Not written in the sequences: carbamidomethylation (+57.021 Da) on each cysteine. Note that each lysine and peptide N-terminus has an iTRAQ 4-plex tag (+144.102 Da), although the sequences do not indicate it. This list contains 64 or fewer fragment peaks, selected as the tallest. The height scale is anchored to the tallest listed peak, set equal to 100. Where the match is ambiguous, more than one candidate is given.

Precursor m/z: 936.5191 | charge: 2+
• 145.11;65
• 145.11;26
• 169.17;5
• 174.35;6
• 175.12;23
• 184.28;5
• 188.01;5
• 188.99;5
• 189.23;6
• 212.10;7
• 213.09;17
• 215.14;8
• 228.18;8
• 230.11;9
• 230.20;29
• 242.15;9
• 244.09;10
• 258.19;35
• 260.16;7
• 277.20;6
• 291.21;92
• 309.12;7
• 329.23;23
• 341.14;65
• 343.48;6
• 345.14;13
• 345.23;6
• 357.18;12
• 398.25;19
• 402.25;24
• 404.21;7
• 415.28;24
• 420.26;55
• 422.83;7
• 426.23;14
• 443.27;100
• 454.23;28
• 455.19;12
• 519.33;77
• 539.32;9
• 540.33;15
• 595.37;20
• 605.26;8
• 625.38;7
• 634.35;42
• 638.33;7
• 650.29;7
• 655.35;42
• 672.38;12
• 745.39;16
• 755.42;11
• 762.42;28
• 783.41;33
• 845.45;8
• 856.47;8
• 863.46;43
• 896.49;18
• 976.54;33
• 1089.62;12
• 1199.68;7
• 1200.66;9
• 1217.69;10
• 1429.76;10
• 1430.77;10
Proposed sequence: IANPDQLLTQDVEK, probability 0.99
Molecular formula: C76[13C]6H138N20[15N]2O27; Theoretical neutral mass: 1871.0244 Da; Precursor mass error: -0.4 ppm; Explained intensity: 81%; Cleavages seen: 13 of 13; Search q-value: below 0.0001; Protein match: ATP-binding cassette sub-family D member 3 (Abcd3, P55096); Location: 182-195; Protein's organism: Mus musculus; Measured neutral mass: 1871.024 Da
Ion assignments: intact tag = 145.11, int. NP = 212.10, int. PD = 213.09, int. LT = 215.14, int. TQ = 230.11, a_1 = 230.20, int. QL = 242.15, int. DQ = 244.09, b_1 = 258.19, y_1 = 291.21, b_2 = 329.23, int. PDQ = 341.14, int. TQD = 345.14, int. DQL = 357.18, y_2-H2O = 402.25, a_3 = 415.28, y_2 = 420.26, b_3 = 443.27, int. PDQL = 454.23, int. NPDQ = 455.19, y_3 = 519.33, b_4 = 540.33, y_4 = 634.35, b_5-NH3 = 638.33, b_5 = 655.35, y_5-NH3 = 745.39, a_6 = 755.42, y_5 = 762.42, b_6 = 783.41, y_6-H2O = 845.45, y_6 = 863.46, b_7 = 896.49, y_7 = 976.54, y_8 = 1089.62, y_9-H2O = 1199.68, y_9-NH3 = 1200.66, y_9 = 1217.69, y_11 = 1429.76

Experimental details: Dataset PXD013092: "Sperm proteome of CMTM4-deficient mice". Organism(s): Mus musculus. Sample details: material: sperm; itraq mix: Cmtm4 knockout and wild type. The digesting enzyme was trypsin. The instrument was Q Exactive.